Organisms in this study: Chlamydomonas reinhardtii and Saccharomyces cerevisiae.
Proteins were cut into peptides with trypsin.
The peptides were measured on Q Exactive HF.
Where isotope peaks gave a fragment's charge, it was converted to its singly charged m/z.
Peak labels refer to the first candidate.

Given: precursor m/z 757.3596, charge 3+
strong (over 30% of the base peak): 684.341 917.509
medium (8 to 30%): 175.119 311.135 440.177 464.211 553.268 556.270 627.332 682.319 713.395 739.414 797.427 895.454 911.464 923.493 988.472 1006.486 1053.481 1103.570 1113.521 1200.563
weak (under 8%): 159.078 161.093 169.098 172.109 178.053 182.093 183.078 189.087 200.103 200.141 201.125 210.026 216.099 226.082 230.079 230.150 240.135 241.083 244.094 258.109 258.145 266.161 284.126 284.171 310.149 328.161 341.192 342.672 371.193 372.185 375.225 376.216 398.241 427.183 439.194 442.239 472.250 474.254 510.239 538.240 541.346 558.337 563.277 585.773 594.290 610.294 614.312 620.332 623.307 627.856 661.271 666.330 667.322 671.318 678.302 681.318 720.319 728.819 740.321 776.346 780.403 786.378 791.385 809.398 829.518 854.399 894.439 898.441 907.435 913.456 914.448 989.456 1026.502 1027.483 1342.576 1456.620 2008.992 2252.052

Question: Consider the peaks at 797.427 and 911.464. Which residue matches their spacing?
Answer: With a residue mass of 114.043, asparagine (N) matches the gap of 114.037.

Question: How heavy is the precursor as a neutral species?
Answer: 2269.057 Da = 3 × (m/z − 1.00728).

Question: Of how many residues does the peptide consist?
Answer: Residues: 21.

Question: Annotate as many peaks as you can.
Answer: y2 284.171; y3 341.192; y4 442.239; y6 627.332; y7 684.341; y7^2 342.672; y8 797.427; y9 911.464; y10 1026.502; y11 1113.521; y12 1200.563; y15^2 786.378; y17^2 907.435; b2 200.103; b3 328.161; y2-H2O 266.161; y6-NH3 610.294; y7-H2O 666.330; y7-NH3 667.322; y8-NH3 780.403; y9-NH3 894.439; y17-H2O^2 898.441; y19-NH3^2 1027.483; b2-H2O 182.093; b2-NH3 183.078; b3-H2O 310.149; b3-NH3 311.135; b4-H2O 439.194; b4-NH3 440.177; b5-NH3 553.268; b6-H2O 681.318; b9-NH3 1053.481; b12-NH3 1342.576; b13-NH3 1456.620; b13-NH3^2 728.819; a2 172.109; int. TG 159.078; int. NT 216.099; int. NE-H2O 226.082; int. DN 230.079; int. EK-CO 230.150; int. EK-H2O 240.135; int. NE 244.094; int. QE 258.109; int. EK 258.145; int. QEL 371.193; int. EKN 372.185

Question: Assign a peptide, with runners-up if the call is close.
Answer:
1. QAQELEKNESSDNIGANTGHK | 0.99

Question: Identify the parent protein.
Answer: General amino acid permease AGP1 (AGP1, P25376, Saccharomyces cerevisiae), residues 92 to 112.

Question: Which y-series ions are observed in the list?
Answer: y2, y3, y4, y6, y7, y8, y9, y10, y11, y12, y15 and y17.

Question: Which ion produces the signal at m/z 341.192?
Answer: The peak at m/z 341.192 is the ion y3, which here means the last 3 residues (GHK), charge 1+.